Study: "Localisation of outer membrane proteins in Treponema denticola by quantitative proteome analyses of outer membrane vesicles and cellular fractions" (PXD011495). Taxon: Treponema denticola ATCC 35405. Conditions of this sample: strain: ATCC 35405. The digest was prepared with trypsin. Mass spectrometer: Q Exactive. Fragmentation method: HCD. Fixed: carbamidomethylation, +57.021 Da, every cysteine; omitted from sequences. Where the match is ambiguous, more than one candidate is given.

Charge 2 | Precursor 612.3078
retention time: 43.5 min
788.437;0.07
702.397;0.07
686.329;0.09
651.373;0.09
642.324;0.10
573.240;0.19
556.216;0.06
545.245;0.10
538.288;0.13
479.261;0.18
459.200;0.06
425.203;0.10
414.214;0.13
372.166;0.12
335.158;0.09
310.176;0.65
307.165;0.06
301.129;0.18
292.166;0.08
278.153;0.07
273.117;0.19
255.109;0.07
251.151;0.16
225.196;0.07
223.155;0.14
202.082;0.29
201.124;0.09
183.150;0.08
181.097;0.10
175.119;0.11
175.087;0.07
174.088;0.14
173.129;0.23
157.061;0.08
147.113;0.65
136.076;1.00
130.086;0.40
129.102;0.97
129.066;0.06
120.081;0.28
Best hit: NSAYHIIDYK (firm)
Mods: none; Monoisotopic mass: 1222.5982 Da; Intensity explained: 81%; Cleavages seen: 8 of 9; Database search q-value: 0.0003
What each peak is: {"y(1)-H2O+": 129.102, "y(1)-NH3+": 130.086, "Imm-Y": 136.076, "y(1)+": 147.113, "a(2)+": 174.088, "b(2)+": 202.082, "internal HI-CO": 223.155, "internal HI": 251.151, "b(3)-H2O+": 255.109, "b(3)+": 273.117, "y(2)-H2O+": 292.166, "internal YH": 301.129, "y(2)+": 310.176, "b(6)-NH3++": 335.158, "internal AYH": 372.166, "internal YHI": 414.214, "y(3)+": 425.203, "internal SAYH": 459.200, "internal HIID": 479.261, "y(4)+": 538.288, "a(5)+": 545.245, "b(5)-NH3+": 556.216, "b(5)+": 573.240, "y(5)+": 651.373, "b(6)+": 686.329, "y(6)+": 788.437}